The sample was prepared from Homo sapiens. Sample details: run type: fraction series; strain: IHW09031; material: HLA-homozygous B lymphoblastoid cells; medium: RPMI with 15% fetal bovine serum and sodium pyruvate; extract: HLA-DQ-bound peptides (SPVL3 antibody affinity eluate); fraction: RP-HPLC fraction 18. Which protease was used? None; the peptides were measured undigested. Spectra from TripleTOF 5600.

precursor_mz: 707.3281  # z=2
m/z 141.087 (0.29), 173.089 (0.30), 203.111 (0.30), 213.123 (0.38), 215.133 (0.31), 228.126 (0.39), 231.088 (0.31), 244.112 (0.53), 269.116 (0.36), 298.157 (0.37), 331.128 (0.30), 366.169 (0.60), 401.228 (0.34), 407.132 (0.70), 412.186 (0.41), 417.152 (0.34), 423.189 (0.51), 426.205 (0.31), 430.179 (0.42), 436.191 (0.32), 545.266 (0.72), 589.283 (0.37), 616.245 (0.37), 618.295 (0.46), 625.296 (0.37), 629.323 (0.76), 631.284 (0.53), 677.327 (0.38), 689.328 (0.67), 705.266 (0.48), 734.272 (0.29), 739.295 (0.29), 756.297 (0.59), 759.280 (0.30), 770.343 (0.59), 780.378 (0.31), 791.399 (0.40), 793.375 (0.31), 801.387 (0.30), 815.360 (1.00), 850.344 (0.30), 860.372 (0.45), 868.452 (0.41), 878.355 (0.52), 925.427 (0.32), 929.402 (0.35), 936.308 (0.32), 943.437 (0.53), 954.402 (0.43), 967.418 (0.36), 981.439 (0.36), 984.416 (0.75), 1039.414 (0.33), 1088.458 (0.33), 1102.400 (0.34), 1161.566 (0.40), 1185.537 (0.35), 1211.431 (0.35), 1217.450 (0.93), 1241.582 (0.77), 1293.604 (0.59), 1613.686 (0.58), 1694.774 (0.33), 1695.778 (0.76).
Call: TAPGGSGAGEERMPP 0.90
Elemental formula: C57H92N18O22S | Share of listed intensity explained: 16% | Cleavages seen: 5 of 14 | Observed mass: 1412.642 Da | Order not shown by the fragments: T1-A2, P3-S6, G7-A8, G9-E10, E11-M13
What each peak is: 173.089 is b2, 213.123 is y2, 366.169 is b5-H2O, 629.323 is y5, 815.360 is y7, 925.427 is y9-H2O, 943.437 is y9, 1241.582 is y13